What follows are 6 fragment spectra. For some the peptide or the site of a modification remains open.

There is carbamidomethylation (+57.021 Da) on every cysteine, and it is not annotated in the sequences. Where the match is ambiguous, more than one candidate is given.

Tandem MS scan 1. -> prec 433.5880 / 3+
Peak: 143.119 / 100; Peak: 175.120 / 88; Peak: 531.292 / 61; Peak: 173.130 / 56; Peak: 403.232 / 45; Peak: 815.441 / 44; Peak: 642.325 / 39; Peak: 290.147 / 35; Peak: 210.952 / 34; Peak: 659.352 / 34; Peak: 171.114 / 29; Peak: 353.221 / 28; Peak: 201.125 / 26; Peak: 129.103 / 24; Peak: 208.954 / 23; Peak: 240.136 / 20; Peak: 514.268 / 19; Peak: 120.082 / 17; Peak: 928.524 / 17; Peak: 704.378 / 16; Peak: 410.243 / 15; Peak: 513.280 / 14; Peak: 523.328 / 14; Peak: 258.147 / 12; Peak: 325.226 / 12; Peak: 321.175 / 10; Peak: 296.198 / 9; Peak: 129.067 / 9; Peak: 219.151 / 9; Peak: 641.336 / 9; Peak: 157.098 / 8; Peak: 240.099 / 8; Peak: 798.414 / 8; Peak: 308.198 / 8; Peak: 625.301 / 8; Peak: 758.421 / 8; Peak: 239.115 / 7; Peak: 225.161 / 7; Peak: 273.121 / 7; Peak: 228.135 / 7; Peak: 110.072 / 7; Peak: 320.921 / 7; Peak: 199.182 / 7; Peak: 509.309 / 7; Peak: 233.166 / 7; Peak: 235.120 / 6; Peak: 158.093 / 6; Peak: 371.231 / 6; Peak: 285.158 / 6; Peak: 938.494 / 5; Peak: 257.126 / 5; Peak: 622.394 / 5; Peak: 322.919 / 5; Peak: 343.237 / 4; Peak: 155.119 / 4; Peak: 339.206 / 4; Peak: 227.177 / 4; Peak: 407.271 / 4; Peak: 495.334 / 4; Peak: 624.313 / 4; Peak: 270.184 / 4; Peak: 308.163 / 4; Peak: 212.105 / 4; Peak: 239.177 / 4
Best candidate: GLSIIGVQQIDR
Match confidence: firm
Ions assigned:
m/z 143.12: a2
m/z 175.12: y1
m/z 531.29: y4
m/z 173.13: int LS-CO
m/z 403.23: y3
m/z 815.44: y7
m/z 642.33: y5-NH3
m/z 290.15: y2
m/z 659.35: y5
m/z 171.11: b2
m/z 353.22: b4-H2O
m/z 201.13: int LS
m/z 129.10: int GV-CO
m/z 240.14: b3-H2O
m/z 514.27: y4-NH3
m/z 928.52: y8
m/z 513.28: y4-H2O
m/z 523.33: b6-H2O
m/z 258.15: b3
m/z 321.18: y5-H2O++
m/z 641.34: y5-H2O
m/z 157.10: int GV
m/z 798.41: y7-NH3
m/z 758.42: y6
m/z 273.12: y2-NH3
m/z 228.14: int VQ
m/z 199.18: int II-CO
m/z 158.09: y1-NH3
m/z 371.23: b4
m/z 285.16: int GVQ
m/z 257.13: int QQ
m/z 622.39: b7-H2O
m/z 343.24: a4
m/z 227.18: int II
m/z 270.18: int IGV

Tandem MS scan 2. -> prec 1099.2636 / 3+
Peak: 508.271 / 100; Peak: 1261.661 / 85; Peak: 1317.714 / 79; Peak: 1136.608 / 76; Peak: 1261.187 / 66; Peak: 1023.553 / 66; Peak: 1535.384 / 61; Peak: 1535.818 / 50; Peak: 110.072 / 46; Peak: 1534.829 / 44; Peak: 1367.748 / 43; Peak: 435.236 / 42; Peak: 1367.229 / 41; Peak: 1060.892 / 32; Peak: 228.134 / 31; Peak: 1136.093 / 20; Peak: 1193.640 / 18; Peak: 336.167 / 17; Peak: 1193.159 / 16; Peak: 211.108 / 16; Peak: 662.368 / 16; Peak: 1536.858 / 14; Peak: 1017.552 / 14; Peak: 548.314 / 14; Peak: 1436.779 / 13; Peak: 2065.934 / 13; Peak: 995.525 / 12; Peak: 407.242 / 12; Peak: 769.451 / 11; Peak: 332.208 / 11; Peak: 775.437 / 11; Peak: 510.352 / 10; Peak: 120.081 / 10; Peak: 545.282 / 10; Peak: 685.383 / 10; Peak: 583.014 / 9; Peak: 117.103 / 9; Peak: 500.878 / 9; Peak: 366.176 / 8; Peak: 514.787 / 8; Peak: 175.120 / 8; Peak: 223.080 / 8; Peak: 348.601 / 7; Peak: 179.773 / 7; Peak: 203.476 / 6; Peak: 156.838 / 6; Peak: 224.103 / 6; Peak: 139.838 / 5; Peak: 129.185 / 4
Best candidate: VQPTHVIHLAAMVGGLFRNIKYNLDFWR
Match confidence: good
Ions assigned:
m/z 508.27: y3
m/z 1317.71: y22++
m/z 1261.19: y21++
m/z 1023.55: y26+++
m/z 110.07: Imm-H
m/z 1534.83: y26++
m/z 435.24: int PTHV
m/z 1367.23: y23++
m/z 228.13: b2
m/z 1136.09: y19++
m/z 336.17: int PTH
m/z 211.11: b2-NH3
m/z 662.37: b6
m/z 1436.78: b14-H2O
m/z 775.44: b7
m/z 120.08: Imm-F
m/z 545.28: b5-H2O
m/z 685.38: int PTHVIH
m/z 175.12: y1

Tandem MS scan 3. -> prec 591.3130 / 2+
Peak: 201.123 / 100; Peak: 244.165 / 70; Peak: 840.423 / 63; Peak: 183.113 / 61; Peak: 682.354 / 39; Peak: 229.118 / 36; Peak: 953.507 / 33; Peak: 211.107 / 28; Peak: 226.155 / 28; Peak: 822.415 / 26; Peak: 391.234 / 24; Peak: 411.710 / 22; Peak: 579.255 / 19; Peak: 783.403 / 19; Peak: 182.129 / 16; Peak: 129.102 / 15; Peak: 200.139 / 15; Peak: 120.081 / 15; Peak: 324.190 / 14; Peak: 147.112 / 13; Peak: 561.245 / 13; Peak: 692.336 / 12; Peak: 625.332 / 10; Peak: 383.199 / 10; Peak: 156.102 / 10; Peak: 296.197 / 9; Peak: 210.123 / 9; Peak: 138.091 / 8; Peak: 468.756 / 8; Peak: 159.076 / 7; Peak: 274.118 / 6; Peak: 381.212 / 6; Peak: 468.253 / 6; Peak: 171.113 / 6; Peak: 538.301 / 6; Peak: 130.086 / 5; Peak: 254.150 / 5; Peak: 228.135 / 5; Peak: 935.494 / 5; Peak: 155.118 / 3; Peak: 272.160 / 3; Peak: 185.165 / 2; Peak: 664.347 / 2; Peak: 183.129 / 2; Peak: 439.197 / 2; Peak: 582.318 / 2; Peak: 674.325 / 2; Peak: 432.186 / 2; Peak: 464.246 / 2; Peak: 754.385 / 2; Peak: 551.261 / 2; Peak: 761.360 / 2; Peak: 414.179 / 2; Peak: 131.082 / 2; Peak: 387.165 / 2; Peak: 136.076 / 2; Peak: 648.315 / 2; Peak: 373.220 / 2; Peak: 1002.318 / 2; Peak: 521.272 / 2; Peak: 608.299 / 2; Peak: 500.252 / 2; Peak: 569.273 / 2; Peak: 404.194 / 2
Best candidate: Q[+0.9840]VIGTGSFFPK
Match confidence: firm
Ions assigned:
m/z 201.12: a2
m/z 244.17: y2
m/z 840.42: y8
m/z 682.35: y6
m/z 229.12: b2
m/z 953.51: y9
m/z 211.11: b2-H2O
m/z 226.16: y2-H2O
m/z 822.42: y8-H2O
m/z 391.23: y3
m/z 411.71: y8-H2O++
m/z 783.40: y7
m/z 129.10: y1-H2O
m/z 120.08: Imm-F
m/z 324.19: b3-H2O
m/z 147.11: y1
m/z 625.33: y5
m/z 383.20: y7-H2O++
m/z 159.08: int GT
m/z 381.21: b4-H2O
m/z 468.25: y9-H2O++
m/z 171.11: int IG
m/z 538.30: y4
m/z 130.09: y1-NH3
m/z 254.15: int IGT-H2O
m/z 935.49: y9-H2O
m/z 272.16: int IGT
m/z 664.35: y6-H2O
m/z 439.20: int GSFF
m/z 131.08: int GT-CO
m/z 373.22: y3-H2O
m/z 521.27: y4-NH3

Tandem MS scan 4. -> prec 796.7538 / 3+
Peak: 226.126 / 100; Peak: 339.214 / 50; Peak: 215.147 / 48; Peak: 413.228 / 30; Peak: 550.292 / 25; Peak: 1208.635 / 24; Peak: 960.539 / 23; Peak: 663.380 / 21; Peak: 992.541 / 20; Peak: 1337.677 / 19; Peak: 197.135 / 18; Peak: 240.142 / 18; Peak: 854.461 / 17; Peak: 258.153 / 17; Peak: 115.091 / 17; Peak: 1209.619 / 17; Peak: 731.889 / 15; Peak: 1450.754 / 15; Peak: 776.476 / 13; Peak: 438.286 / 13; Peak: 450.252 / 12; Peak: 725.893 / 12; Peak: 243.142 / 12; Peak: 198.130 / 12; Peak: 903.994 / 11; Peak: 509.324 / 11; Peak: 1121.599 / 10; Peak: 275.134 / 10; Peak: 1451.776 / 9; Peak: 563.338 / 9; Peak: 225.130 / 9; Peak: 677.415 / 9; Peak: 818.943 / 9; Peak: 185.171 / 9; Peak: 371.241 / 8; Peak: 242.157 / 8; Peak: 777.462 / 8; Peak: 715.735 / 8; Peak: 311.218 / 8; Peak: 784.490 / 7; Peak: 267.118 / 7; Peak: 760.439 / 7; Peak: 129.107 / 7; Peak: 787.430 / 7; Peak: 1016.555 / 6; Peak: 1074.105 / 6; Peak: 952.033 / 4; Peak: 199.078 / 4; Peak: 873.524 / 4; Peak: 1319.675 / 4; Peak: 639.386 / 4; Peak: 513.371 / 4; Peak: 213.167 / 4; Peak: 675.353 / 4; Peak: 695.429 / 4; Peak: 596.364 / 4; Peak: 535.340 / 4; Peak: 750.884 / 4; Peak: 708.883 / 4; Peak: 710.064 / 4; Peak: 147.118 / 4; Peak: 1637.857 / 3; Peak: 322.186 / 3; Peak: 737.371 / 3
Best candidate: ELPQLVASVIESESEILHHEK at M+1
Match confidence: tentative
Ions assigned:
m/z 663.38: b6-NH3

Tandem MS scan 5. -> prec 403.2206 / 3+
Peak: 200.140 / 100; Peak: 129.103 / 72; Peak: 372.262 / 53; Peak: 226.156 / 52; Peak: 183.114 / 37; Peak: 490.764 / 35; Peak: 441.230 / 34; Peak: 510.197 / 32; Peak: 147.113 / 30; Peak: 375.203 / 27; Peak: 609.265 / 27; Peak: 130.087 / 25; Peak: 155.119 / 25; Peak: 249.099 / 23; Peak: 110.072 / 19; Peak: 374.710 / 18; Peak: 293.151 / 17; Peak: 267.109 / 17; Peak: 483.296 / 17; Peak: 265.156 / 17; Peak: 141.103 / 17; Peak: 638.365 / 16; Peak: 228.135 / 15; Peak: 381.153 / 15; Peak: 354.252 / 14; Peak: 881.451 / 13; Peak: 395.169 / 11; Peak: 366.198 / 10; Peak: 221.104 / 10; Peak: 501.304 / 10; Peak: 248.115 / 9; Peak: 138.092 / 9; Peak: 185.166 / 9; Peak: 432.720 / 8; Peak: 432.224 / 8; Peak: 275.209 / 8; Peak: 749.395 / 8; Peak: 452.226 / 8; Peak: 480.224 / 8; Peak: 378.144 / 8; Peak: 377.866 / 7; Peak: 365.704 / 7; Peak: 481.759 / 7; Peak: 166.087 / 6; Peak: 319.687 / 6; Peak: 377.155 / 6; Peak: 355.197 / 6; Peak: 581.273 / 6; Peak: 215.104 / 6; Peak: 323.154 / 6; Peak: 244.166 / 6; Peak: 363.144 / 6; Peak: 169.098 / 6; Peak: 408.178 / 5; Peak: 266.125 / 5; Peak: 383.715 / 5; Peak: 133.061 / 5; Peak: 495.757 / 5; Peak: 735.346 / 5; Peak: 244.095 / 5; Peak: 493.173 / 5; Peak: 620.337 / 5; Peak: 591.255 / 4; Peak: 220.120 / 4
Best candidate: NLVDQHEPKK
Match confidence: firm
Ions assigned:
m/z 200.14: a2
m/z 129.10: y1-H2O
m/z 372.26: y3
m/z 226.16: int PK
m/z 490.76: y8++
m/z 441.23: y7++
m/z 510.20: int DQHE
m/z 147.11: y1
m/z 375.20: y6-NH3++
m/z 130.09: y1-NH3
m/z 249.10: int HE-H2O
m/z 110.07: Imm-H
m/z 374.71: y6-H2O++
m/z 267.11: int HE
m/z 483.30: y4-H2O
m/z 638.37: y5
m/z 228.14: b2
m/z 381.15: int DQH
m/z 354.25: y3-H2O
m/z 881.45: y7
m/z 395.17: int QHE
m/z 501.30: y4
m/z 432.72: y7-NH3++
m/z 432.22: y7-H2O++
m/z 275.21: y2
m/z 749.40: y6-NH3
m/z 480.22: int VDQH
m/z 481.76: y8-H2O++
m/z 319.69: y5++
m/z 355.20: int EPK
m/z 215.10: int VD
m/z 266.13: int QH
m/z 383.72: y6++
m/z 244.10: int DQ

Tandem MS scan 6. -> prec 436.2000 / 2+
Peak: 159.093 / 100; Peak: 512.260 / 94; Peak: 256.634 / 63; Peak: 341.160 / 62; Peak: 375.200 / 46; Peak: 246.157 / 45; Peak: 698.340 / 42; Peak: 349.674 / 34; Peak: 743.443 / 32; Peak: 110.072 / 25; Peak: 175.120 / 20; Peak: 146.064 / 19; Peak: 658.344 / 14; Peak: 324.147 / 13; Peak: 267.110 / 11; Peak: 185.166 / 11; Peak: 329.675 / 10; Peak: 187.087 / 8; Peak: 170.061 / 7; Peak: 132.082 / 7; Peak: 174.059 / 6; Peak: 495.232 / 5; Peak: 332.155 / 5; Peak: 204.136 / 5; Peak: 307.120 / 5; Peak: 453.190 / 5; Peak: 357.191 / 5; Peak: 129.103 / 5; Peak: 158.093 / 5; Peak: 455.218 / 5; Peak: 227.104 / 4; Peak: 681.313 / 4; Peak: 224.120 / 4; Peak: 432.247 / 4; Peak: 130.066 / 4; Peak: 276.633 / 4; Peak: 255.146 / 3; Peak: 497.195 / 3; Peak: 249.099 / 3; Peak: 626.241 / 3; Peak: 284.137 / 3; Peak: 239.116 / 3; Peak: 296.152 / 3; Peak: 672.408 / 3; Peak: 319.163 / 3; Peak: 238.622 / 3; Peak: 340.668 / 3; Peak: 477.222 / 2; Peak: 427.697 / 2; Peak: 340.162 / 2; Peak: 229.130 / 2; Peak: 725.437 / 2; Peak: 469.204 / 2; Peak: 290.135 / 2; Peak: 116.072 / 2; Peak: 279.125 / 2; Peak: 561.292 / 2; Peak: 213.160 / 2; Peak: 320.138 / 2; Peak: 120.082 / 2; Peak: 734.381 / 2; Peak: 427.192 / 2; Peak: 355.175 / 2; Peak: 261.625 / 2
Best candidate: [+42.0106]-MWHEAR
Match confidence: firm
Ions assigned:
m/z 159.09: Imm-W
m/z 512.26: y4
m/z 256.63: y4++
m/z 341.16: y5-NH3++
m/z 375.20: y3
m/z 246.16: y2
m/z 698.34: y5
m/z 349.67: y5++
m/z 110.07: Imm-H
m/z 175.12: y1
m/z 146.06: a1
m/z 324.15: int WH
m/z 267.11: int HE
m/z 174.06: b1
m/z 495.23: y4-NH3
m/z 453.19: int WHE
m/z 357.19: y3-H2O
m/z 158.09: y1-NH3
m/z 681.31: y5-NH3
m/z 497.20: b3
m/z 249.10: int HE-H2O
m/z 626.24: b4
m/z 239.12: int HE-CO
m/z 296.15: int WH-CO
m/z 340.67: y5-H2O++
m/z 229.13: y2-NH3
m/z 469.20: a3
m/z 427.19: p-H2O++

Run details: Taxon: Homo sapiens. Protein cleavage by trypsin. Peptides were fragmented with HCD.